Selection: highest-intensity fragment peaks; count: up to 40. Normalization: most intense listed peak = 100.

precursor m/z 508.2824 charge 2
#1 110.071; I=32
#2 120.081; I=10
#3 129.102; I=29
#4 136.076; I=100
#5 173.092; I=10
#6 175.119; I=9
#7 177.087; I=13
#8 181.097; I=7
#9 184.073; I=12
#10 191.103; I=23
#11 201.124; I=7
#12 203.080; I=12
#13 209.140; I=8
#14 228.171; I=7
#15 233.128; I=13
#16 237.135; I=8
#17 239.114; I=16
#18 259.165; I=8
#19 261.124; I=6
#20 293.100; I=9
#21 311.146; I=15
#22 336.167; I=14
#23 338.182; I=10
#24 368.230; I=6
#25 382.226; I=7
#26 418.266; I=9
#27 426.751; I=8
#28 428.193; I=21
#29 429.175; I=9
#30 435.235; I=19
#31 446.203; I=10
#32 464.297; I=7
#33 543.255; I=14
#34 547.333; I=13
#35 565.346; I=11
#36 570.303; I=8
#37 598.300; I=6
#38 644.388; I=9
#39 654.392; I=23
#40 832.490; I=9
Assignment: YPTHVKVTA
Match confidence: 0.99
PTMs: none
Theoretical neutral mass: 1014.5498 Da
Precursor error: +0.4 ppm
Share of listed intensity explained: 59%
Source protein: Protein DOP1A (DOP1A, Q5JWR5)
Residues: 1468-1476
Species: Homo sapiens
Measured neutral mass: 1014.550 Da
Order not fixed by the main ion series: H4-V5, K6-V7, T8-A9
Fragment matches: 136.076: Imm-Y, 110.071: Imm-H, 191.103: y2, 654.392: y6, 435.235: internal-PTHV, 239.114: internal-TH, 336.167: internal-PTH, 233.128: a2, 173.092: y2-H2O, 338.182: internal-THV, 418.266: y4, 570.303: a5, 237.135: internal-HV, 209.140: internal-HV-CO, 426.751: y8++, 201.124: y4-NH3++, 228.171: internal-VK, 464.297: internal-HVKV, 261.124: b2, 598.300: b5

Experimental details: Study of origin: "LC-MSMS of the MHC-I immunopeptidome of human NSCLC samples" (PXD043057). Sampled organism(s): Homo sapiens. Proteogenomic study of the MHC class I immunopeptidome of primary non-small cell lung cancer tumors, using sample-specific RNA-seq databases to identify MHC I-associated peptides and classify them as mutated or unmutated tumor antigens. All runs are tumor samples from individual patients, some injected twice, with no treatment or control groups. Sample conditions: material: lung tumor tissue; clinical group: non-small cell lung carcinoma; extract: MHC class I immunoprecipitation (W6/32), eluted peptides. No protease step here; the peptides were measured undigested. Acquired on orbitrap.